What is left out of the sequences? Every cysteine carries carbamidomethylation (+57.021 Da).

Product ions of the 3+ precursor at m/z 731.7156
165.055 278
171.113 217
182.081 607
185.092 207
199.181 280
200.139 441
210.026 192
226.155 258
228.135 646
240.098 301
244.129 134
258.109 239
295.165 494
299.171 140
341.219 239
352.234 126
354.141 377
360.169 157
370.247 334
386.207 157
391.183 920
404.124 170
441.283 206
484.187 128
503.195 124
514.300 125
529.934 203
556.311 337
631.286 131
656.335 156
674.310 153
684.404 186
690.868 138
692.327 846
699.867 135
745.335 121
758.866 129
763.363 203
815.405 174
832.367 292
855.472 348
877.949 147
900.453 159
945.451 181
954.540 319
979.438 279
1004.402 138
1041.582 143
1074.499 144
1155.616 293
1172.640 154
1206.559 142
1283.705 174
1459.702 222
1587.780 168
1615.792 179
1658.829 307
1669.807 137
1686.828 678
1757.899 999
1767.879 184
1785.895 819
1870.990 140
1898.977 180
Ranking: {"VAKAADKGNVSNKDCAGVILY": "very strong, 99%"}
Calculated monoisotopic mass: 2192.1260 Da | Share of listed intensity explained: 52% | Bond coverage: 15 of 20 | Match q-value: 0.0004 | Source protein: Isovaleryl-CoA dehydrogenase, mitochondrial (ivd-1, G5EEH6) | Location: 338-358 | Order taken from the database: V1-A2, K3-A4, G8-N9, S11-N12, C15-A16
Labelled peaks: 182.081 = y1, 295.165 = y2, 171.113 = b2, 370.247 = b4, 441.283 = b5, 556.311 = b6, 684.404 = b7, 855.472 = b9, 954.540 = b10, 1155.616 = b12, 1283.705 = b13, 699.867 = b14++, 815.405 = b16++, 1686.828 = b17, 1785.895 = b18, 1898.977 = b19, 352.234 = b4-H2O, 690.868 = b14-H2O++, 1669.807 = b17-NH3, 1767.879 = b18-H2O, 1658.829 = a17, 1757.899 = a18, 1870.990 = a19, 228.135 = internal AGV, 258.109 = internal AAD, 341.219 = internal AGVI, 386.207 = internal KAAD, 404.124 = internal DCAG

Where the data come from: Species sampled: Caenorhabditis elegans. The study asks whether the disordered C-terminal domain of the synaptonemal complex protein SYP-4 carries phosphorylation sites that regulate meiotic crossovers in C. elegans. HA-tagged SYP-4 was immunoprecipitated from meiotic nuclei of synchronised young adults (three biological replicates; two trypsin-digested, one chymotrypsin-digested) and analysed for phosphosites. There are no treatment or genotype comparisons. Experimental condition: strain: syp-4::ha(ie29); gfp::cosa-1(meIs8); genotype: HA-tagged SYP-4, GFP-tagged COSA-1; material: meiotic nuclei from germline; time: young adult (48 hours after L1); medium: peptone-enriched nematode growth medium with E. coli OP50; treatment: bait: anti-HA antibody (SYP-4::HA); extract: anti-HA immunoprecipitation, in-gel digestion. The proteins were cleaved with chymotrypsin.